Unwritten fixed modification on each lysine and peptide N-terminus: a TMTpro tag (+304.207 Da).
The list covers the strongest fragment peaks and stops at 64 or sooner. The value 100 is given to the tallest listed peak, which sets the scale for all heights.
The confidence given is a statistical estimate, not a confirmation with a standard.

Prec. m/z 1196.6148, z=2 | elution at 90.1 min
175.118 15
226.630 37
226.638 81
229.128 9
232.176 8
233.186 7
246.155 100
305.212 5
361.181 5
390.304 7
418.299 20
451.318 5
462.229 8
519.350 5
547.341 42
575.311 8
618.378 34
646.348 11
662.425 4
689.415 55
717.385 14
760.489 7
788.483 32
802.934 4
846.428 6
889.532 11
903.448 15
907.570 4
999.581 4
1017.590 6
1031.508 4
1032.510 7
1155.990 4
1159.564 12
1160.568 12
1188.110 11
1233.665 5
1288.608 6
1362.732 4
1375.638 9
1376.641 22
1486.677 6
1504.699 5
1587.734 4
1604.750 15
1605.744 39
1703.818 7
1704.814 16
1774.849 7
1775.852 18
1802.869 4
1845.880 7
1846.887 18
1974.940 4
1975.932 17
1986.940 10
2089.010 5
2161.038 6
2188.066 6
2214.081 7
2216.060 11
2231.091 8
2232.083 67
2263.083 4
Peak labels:
175.118  y1
246.155  y2
361.181  y3
462.229  y4
575.311  y5
646.348  y6
717.385  y7
846.428  y8
903.448  y9
1031.508  y10
1159.564  y11
1288.608  y12
1375.638  y13
1604.750  y15
1703.818  y16
1774.849  y17
1845.880  y18
1974.940  y19
418.299  b1
547.341  b2
618.378  b3
689.415  b4
788.483  b5
889.532  b6
1017.590  b7
1233.665  b9
229.128  y2-NH3
1486.677  y14-NH3
1587.734  y15-NH3
999.581  b7-H2O
390.304  a1
519.350  a2
760.489  a5
1188.110  parent-NH3^2
305.212  whole tag
1160.568  y11 isotope
Candidate: LEAAVTQSEQQGEAALTDAR
Confidence: 99%
Calculated monoisotopic mass: 2391.2202 Da | Intensity explained: 55% | Bond coverage: 19 of 19 | Stretches of unproven order: none

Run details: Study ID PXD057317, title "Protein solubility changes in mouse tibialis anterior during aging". Sampled organism(s): Mus musculus. Recorded for this sample: material: tibialis anterior muscle; fraction: 42. The digest was prepared with trypsin. These are HCD spectra acquired on Orbitrap Exploris 480.